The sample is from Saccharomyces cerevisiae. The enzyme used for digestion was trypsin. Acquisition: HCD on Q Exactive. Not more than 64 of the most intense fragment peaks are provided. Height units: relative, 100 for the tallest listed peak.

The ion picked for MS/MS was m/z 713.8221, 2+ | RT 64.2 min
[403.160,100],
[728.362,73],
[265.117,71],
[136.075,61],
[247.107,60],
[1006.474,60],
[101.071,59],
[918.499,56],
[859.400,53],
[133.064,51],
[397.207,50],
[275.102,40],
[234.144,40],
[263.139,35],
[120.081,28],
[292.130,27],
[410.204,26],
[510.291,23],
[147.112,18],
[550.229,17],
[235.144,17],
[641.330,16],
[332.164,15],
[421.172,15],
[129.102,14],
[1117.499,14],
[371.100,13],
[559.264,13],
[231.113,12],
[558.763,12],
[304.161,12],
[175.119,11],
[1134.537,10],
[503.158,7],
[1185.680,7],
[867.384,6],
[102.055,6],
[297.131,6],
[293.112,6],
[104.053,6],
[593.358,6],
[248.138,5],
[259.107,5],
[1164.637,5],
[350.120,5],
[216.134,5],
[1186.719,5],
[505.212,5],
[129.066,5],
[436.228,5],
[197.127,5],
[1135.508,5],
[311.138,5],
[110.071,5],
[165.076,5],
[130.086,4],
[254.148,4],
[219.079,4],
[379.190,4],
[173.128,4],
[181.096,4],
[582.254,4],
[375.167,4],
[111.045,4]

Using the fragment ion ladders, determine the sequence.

Precursor m/z = 713.8221, charge = 2+, neutral mass = 1425.630 Da.

y ladder, starting at 19.018 for water plus a proton, read from the C-terminus:
y1 147.112: +128.094 = K
y2 234.144: +87.032 = S
y3 397.207: +163.063 = Y
y4 510.291: +113.084 = L/I
y5 641.330: +131.039 = M
y6 728.362: +87.032 = S
y7 859.400: +131.038 = M
y8 1006.474: +147.074 = F
y9 1134.537: +128.063 = Q
Whole peptide (MH+) minus the last y ion: 292.10 = a gap (could be E + Y, in either order)

b series from the N-terminal end, starting value H+ (1.007):
b2 293.112: +292.105 = a gap (could be E + Y, in either order)
b3 421.172: +128.060 = Q

From these steps alone: [gap 292.105]QFMSMLYSK. I and L are not distinguished.

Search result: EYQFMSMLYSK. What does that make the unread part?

EY accounts for the 292.105 gap (calc. 292.106).
Peptide mass: 1425.631 Da (calculated).

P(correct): 99%
Labelled peaks: 403.16 b3-H2O, 728.36 y6, 265.12 a2, 136.08 imm(Y), 1006.47 y8, 101.07 imm(Q), 859.40 y7, 397.21 y3, 275.10 b2-H2O, 234.14 y2, 120.08 imm(F), 292.13 int. YQ, 510.29 y4, 147.11 y1, 550.23 b4-H2O, 641.33 y5, 332.16 int. SML, 421.17 b3, 129.10 y1-H2O, 1117.50 y9-NH3, 559.26 y9-H2O++ isotope, 558.76 y9-H2O++, 1134.54 y9, 102.06 a1, 293.11 b2, 104.05 imm(M), 350.12 int. MSM, 216.13 y2-H2O, 130.09 y1-NH3, 219.08 int. MS